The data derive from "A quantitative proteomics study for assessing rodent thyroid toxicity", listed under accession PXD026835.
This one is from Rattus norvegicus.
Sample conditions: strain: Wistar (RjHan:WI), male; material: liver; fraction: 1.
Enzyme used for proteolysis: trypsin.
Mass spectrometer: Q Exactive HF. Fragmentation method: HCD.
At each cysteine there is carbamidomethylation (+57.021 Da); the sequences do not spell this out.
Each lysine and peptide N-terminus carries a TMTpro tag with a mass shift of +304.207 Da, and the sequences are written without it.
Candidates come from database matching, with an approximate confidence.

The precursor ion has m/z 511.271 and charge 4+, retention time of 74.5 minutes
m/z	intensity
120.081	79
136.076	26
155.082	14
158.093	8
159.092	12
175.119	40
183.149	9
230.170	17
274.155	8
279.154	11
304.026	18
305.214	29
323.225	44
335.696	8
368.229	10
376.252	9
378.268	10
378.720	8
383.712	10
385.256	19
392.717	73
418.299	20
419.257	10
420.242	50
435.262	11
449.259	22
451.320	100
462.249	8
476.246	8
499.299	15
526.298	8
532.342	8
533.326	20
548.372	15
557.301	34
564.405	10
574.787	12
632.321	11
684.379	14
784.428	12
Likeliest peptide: DHINLPGFCGQNPLR
ID confidence: very strong, 99%
Mods: only the fixed ones
Elemental formula: C83[13C]7H141N25[15N]2O25S
Theoretical neutral mass: 2041.0488 Da
Bond coverage: 10 of 14
Neutral mass: 2041.055 Da
Order not shown by the fragments: P6-G7, F8-C9, G10-Q11, P13-L14
Matched peaks: Imm-F = 120.081, b(4)++ = 392.717, b(1) = 420.242, y(1) = 175.119, b(2) = 557.301, tag ion = 305.214, b(5)++ = 449.259, y(3) = 385.256, y(4) = 499.299, y(6) = 684.379, int PG = 155.082, b(4) = 784.428, b(2)++ = 279.154, y(3)-NH3 = 368.229, b(4)-H2O++ = 383.712, b(3)++ = 335.696, b(7)++ = 526.298, y(1)-NH3 = 158.093